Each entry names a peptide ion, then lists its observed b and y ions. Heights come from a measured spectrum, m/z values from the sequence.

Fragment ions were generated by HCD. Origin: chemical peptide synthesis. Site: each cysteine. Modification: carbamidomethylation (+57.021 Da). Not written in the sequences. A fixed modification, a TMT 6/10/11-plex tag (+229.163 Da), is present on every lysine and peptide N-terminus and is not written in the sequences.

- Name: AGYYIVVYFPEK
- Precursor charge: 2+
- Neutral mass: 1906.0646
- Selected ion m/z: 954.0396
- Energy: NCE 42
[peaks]
301.2073;32.0% b1
358.2288;53.0% b2
376.2757;58.0% y1
505.3183;9.0% y2
521.2921;82.0% b3
602.3711;81.0% y3
684.3555;100.0% b4
749.4395;20.0% y4
797.4395;68.0% b5
896.5079;43.0% b6
912.5028;7.0% y5
995.5764;17.0% b7
1011.5712;4.0% y6
1110.6396;2.0% y7
1158.6396;4.0% b8

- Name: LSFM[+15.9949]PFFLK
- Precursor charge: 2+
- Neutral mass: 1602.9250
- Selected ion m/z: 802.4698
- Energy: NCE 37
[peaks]
343.2543;64.0% b1
376.2757;73.0% y1
430.2863;62.0% b2
440.7783;3.0% y5^2+
489.3598;39.0% y2
577.3547;66.0% b3
636.4282;31.0% y3
724.3901;19.0% b4
783.4966;12.0% y4
880.5494;100.0% y5
968.5113;4.0% b6
1027.5848;3.0% y6
1115.5797;5.0% b7
1228.6638;4.0% b8
1261.6852;3.0% y8

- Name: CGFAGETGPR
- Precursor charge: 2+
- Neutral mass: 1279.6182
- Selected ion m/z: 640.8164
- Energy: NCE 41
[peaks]
175.1190;91.8% y1
329.1932;15.3% y3
390.2009;37.7% b1
430.2408;100.0% y4
447.2223;21.4% b2
594.2907;69.4% b3
616.3049;14.3% y6
665.3278;59.2% b4
687.3420;12.2% y7
722.3493;65.3% b5
834.4105;12.2% y8
851.3919;74.5% b6
891.4319;68.4% y9
952.4396;15.3% b7
1009.4611;11.2% b8

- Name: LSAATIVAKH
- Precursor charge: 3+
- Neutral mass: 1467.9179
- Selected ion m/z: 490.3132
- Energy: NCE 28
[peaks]
156.0768;72.0% y1
257.1710;8.0% y2^2+
292.6895;14.0% y3^2+
342.2237;18.0% y4^2+
343.2543;2.0% b1
398.7657;2.0% y5^2+
449.2896;1.0% y6^2+
501.3234;8.0% b3
513.3347;26.0% y2
563.8427;2.0% y9^2+
572.3605;23.0% b4
584.3718;44.0% y3
657.4315;100.0% b9^2+
673.4082;64.0% b5
683.4402;31.0% y4
786.4922;39.0% b6
796.5242;5.0% y5
885.5607;9.0% b7
956.5978;3.0% b8